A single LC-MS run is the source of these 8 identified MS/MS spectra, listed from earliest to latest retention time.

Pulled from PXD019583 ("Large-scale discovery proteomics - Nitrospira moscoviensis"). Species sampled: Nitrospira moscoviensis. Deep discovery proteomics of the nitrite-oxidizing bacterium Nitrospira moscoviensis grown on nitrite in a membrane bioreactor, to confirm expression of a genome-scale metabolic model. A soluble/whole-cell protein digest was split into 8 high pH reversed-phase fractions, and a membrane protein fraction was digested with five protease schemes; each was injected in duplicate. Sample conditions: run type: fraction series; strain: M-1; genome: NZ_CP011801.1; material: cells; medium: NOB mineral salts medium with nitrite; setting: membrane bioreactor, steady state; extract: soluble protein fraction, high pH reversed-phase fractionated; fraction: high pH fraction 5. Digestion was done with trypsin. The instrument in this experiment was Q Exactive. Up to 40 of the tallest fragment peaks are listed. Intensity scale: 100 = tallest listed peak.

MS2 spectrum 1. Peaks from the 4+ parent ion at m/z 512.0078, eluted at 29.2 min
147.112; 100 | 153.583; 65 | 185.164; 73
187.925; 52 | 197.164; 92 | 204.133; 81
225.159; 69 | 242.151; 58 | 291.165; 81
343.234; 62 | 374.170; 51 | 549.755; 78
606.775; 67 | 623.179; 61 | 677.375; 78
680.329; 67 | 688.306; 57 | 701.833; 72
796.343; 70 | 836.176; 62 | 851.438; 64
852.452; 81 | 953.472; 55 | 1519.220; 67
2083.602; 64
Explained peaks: 147.112 is y1, 204.133 is y2, 225.159 is b2-NH3, 291.165 is y3, 549.755 is y12^2+, 606.775 is y14^2+, 680.329 is y8, 688.306 is y15^2+, 796.343 is y17^2+
Candidate sequences:
- KIIVDTYGGHGSHGGGAFSGK (fairly confident)
Share of listed intensity explained: 39%; Measured neutral mass: 2044.002 Da

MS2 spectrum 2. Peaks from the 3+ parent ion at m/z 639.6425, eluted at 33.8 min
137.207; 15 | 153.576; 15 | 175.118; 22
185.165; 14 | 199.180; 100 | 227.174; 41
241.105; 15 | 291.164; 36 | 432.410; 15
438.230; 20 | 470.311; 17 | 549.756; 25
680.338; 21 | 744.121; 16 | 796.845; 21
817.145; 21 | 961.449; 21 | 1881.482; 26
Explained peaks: 199.180 is a2, 227.174 is b2, 291.164 is y3, 438.230 is y4, 549.756 is y12^2+, 680.338 is y8, 961.449 is y11
Candidate sequences:
- IIVDTYGGHGSHGGGAFSGK (fairly confident)
Share of listed intensity explained: 57%; Measured neutral mass: 1915.906 Da

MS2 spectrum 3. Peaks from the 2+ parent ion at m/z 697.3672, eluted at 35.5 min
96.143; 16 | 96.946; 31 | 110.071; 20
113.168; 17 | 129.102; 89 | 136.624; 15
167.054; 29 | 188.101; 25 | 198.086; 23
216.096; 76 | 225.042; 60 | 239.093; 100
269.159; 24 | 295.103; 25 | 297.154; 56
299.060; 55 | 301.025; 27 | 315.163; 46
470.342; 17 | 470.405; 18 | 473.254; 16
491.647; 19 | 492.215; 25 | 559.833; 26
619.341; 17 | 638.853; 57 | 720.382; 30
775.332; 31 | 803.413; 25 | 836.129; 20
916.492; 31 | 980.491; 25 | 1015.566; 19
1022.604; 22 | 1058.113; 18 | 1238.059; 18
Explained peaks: 129.102 is y1-H2O, 188.101 is a2, 198.086 is b2-H2O, 216.096 is b2, 297.154 is b3-H2O, 315.163 is b3, 619.341 is y6, 720.382 is y7, 980.491 is y9, 1015.566 is y10-CH4SO
Candidate sequences:
- NTVVIM[Oxidation]TSNIGTK (fairly confident)
Share of listed intensity explained: 35%; Measured neutral mass: 1392.720 Da

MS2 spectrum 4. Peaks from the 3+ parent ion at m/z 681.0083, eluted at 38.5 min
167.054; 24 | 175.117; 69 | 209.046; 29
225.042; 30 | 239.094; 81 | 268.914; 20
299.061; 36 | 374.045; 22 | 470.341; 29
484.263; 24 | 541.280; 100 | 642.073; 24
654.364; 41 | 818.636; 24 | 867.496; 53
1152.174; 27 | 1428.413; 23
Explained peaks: 175.117 is y1, 484.263 is y4, 541.280 is y5, 654.364 is y6, 867.496 is b9
Candidate sequences:
- RVVIIGGGDTGSDC[Carbamidomethyl]LGTAHR (fairly confident)
Share of listed intensity explained: 44%; Measured neutral mass: 2040.003 Da

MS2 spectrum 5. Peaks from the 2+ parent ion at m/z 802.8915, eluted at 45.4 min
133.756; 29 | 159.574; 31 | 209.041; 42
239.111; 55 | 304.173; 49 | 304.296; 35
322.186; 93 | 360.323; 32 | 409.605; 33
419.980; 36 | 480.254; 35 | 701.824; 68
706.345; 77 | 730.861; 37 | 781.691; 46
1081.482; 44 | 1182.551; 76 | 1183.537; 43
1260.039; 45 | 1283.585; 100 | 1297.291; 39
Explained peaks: 239.111 is internal HT, 304.173 is b3-H2O, 322.186 is b3, 480.254 is y4, 701.824 is y12-H2O^2+, 706.345 is y6, 1081.482 is y9, 1182.551 is y10, 1283.585 is y11
Candidate sequences:
- ALHTTNNFPEFTGR (fairly confident)
Share of listed intensity explained: 57%; Measured neutral mass: 1603.768 Da

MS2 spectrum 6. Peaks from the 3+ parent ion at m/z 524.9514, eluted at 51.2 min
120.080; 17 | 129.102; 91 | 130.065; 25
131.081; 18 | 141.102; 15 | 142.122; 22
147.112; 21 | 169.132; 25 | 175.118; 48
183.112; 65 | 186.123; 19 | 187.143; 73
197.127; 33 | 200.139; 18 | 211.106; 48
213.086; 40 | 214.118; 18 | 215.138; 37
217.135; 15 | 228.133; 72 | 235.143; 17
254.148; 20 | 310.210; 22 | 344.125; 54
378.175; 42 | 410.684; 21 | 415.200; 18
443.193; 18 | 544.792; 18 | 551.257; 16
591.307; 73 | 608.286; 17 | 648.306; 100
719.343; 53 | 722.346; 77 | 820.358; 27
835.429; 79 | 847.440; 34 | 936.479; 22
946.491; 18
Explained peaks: 120.080 is imm F, 131.081 is a2, 175.118 is y1, 254.148 is b3-H2O, 544.792 is y11^2+, 551.257 is y5, 648.306 is y6, 719.343 is y7, 847.440 is y8
Candidate sequences:
- GTLNVAAVKAPGFGDR (fairly confident)
Share of listed intensity explained: 22%; Measured neutral mass: 1571.832 Da

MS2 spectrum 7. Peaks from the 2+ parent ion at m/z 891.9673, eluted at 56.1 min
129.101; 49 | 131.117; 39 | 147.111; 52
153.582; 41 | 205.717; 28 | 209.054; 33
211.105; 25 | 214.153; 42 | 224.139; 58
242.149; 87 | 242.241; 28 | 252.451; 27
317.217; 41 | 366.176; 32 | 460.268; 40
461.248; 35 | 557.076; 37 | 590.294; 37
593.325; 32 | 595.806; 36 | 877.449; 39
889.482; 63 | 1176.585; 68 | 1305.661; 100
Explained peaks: 129.101 is y1-H2O, 147.111 is y1, 214.153 is a2, 224.139 is b2-H2O, 242.149 is b2, 317.217 is y3, 366.176 is internal VHE, 460.268 is b4-H2O, 461.248 is b4-NH3, 590.294 is b5-NH3, 593.325 is y5, 595.806 is b11^2+, 877.449 is b8-NH3, 889.482 is y8, 1305.661 is y12
Candidate sequences:
- QLVHEVTSPQAFEGLK (fairly confident)
Share of listed intensity explained: 70%; Measured neutral mass: 1781.920 Da

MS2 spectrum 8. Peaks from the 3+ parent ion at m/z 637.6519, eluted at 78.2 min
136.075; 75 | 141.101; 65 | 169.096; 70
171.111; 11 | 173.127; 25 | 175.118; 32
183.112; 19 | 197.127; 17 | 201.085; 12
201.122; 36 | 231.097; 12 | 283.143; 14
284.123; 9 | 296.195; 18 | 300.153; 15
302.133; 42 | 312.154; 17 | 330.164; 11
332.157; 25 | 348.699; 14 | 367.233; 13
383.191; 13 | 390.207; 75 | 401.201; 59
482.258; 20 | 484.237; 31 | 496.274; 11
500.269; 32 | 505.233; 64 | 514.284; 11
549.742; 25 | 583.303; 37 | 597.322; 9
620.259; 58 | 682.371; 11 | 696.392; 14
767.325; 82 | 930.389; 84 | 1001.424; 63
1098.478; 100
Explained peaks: 136.075 is imm Y, 141.101 is internal PA-CO, 169.096 is internal PA, 171.111 is internal AV, 173.127 is a2, 175.118 is y1, 183.112 is b2-H2O, 197.127 is internal VP, 201.085 is internal EA, 201.122 is b2, 231.097 is internal TE, 284.123 is internal TEA-H2O, 300.153 is internal EAV, 302.133 is internal TEA, 312.154 is b3-H2O, 330.164 is b3, 332.157 is internal PAY, 383.191 is b4-H2O, 390.207 is y3, 401.201 is b4, 482.258 is b5-H2O, 500.269 is b5, 505.233 is y4, 549.742 is y9^2+, 620.259 is y5, 696.392 is b7-H2O, 767.325 is y6, 930.389 is y7, 1001.424 is y8, 1098.478 is y9
Candidate sequences:
- VTEAVITVPAYFDDSQR (confident)
Share of listed intensity explained: 87%; Measured neutral mass: 1909.934 Da